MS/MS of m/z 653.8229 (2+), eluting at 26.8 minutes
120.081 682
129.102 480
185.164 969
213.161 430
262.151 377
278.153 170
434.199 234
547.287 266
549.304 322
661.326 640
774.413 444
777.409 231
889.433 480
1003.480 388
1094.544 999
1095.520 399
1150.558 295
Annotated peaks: 262.15 (y2); 434.20 (y4); 547.29 (y5); 661.33 (y6); 774.41 (y7); 889.43 (y8); 1003.48 (y9); 1150.56 (y10); 129.10 (a2); 120.08 (F immonium)
Best hit: GVFNDINLGDSR
Confidence: 0.99
Formula: C55H87N17O20
Theoretical neutral mass: 1305.6313 Da
Error: -0.1 ppm
Matched intensity: 55%
Bond coverage: 8 of 11
From protein: site-specific DNA-methyltransferase (adenine-specific) (CPZ25_012900, A0A4P9CBR3)
Position in protein: 138-149
Observed mass: 1305.631 Da

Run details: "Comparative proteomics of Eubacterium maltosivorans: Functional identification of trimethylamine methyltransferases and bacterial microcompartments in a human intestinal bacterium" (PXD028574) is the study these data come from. Origin (species): Eubacterium maltosivorans. The protease used was trypsin. MS/MS on Orbitrap Exploris 480, fragmentation by HCD.